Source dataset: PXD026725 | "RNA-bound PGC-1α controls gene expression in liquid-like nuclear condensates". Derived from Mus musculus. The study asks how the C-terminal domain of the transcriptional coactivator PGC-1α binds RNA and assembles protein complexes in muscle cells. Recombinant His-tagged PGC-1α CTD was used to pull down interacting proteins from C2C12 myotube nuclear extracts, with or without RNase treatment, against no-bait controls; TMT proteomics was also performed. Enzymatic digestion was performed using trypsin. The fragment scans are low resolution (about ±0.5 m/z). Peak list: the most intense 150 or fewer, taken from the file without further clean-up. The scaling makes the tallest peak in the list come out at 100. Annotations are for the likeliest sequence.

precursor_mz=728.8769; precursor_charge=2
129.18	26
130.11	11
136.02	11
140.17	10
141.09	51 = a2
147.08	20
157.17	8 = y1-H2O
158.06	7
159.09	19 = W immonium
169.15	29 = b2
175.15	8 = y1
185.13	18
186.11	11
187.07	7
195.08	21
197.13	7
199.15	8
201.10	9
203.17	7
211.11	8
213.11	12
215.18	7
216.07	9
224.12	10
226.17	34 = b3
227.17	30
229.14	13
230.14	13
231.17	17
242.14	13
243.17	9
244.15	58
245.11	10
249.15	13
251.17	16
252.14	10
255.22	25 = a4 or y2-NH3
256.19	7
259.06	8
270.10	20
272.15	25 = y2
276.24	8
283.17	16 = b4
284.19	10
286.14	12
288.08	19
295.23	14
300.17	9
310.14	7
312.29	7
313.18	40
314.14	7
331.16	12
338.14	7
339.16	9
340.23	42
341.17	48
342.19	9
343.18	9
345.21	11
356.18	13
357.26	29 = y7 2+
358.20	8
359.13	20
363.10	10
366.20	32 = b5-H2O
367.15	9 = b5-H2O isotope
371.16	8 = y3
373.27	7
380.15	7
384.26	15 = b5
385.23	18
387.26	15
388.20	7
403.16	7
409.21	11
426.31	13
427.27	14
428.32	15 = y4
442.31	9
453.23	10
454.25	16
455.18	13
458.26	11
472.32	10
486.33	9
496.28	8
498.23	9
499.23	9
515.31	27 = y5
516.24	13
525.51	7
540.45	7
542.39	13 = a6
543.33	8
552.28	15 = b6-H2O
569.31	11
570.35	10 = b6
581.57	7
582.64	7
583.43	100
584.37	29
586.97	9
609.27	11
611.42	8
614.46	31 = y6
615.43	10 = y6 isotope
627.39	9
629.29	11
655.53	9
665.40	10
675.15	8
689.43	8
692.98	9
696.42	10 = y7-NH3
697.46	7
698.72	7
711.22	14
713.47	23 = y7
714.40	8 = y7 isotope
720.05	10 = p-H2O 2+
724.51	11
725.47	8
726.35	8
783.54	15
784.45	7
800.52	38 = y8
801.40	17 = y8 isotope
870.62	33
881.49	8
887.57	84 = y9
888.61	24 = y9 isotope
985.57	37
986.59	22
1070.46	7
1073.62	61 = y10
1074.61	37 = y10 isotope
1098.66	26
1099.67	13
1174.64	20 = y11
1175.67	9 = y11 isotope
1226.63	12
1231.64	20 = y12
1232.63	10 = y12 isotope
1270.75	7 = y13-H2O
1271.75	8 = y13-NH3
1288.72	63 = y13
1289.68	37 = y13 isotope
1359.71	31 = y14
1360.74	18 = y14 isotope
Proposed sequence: PAGGTWSSVVSGVPR (90%)
Elemental formula: C64H101N19O20 | Monoisotopic mass: 1455.7470 Da | Error: -5.3 ppm | Bond coverage: 14 of 14 | Source protein: Ataxin-2 (Atxn2, O70305) | Taxon: Mus musculus | Termini: one end was not made by the enzyme | Residues whose order the peaks leave open: none